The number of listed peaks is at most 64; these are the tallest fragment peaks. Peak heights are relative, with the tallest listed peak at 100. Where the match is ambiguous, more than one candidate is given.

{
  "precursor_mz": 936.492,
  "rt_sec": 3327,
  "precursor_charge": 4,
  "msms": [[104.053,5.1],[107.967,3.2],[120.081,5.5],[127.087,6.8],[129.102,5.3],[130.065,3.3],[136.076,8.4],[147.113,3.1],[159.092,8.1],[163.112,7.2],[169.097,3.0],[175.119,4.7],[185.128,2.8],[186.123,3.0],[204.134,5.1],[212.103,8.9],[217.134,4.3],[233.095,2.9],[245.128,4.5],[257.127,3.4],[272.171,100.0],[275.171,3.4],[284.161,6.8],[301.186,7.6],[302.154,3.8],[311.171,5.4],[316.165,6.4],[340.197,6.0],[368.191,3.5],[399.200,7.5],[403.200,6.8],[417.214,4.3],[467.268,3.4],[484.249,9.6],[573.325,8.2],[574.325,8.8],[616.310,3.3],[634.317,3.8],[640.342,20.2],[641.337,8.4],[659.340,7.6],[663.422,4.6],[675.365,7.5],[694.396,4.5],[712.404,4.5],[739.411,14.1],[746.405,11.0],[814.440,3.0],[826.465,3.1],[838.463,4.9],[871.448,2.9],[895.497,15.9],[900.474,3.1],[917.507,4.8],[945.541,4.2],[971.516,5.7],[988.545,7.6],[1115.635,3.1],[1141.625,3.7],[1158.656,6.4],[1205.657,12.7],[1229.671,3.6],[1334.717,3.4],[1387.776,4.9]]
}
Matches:
#1 STLFNALTK[+43.0058]NDVLAANYPFATIEPNVGVVGVPDPR, probability 0.30
Fragment assignments: 272.171 is y2, 640.342 is y6, 895.497 is y9, 739.411 is y7, 1205.657 is y12, 484.249 is y4, 212.103 is int. PN, 136.076 is immonium Y, 659.340 is y13-NH3²⁺, 284.161 is b3-H2O, 316.165 is int. PFA, 120.081 is immonium F, 311.171 is int. PNV, 838.463 is y8, 175.119 is y1, 245.128 is int. PF, 417.214 is int. PFAT, 217.134 is int. PF-CO, 634.317 is b6, 368.191 is int. PNVG, 1334.717 is y13, 616.310 is b6-H2O, 185.128 is int. AL

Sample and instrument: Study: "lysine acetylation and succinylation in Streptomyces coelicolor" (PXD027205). The sample was taken from Streptomyces coelicolor. The sample: strain: M145; material: mycelium cells; medium: TSB with 50 mM glucose; time: log phase, 2 days. Digestion: trypsin. The measurements used Q Exactive HF-X as the mass spectrometer and HCD for fragmentation.